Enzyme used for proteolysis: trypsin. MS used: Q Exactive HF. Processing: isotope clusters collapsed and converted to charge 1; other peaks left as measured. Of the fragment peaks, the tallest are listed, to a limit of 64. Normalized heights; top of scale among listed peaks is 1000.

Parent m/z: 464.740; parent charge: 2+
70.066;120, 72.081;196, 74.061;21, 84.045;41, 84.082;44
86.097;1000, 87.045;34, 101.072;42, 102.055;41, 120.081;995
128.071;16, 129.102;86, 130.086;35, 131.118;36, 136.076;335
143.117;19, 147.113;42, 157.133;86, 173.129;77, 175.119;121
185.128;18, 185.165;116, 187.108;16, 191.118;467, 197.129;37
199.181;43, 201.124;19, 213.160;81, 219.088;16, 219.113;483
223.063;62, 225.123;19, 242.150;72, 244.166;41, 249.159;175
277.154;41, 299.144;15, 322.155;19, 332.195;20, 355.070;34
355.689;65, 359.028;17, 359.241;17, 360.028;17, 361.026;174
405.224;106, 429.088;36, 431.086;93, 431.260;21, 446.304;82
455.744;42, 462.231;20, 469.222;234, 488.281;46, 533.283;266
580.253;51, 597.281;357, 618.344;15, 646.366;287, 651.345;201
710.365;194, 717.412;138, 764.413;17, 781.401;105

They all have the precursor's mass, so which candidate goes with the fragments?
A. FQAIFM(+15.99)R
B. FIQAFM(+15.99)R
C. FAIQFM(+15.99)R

C, i.e. FAIQFM(+15.99)R.

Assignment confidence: confident
Labelled peaks: 84.045 [immonium Q-NH3] | 86.097 [immonium L/I] | 101.072 [immonium Q] | 120.081 [immonium F] | 157.133 [internal AI-CO] | 175.119 [y(1)] | 185.128 [internal AI] | 191.118 [a(2)] | 219.113 [b(2)] | 242.150 [internal IQ] | 299.144 [y(4)(2+)] | 322.155 [y(2)] | 332.195 [b(3)] | 355.689 [y(5)(2+)] | 405.224 [y(3)-CH4SO] | 469.222 [y(3)] | 533.283 [y(4)-CH4SO] | 580.253 [y(4)-NH3] | 597.281 [y(4)] | 646.366 [y(5)-CH4SO] | 710.365 [y(5)] | 781.401 [y(6)]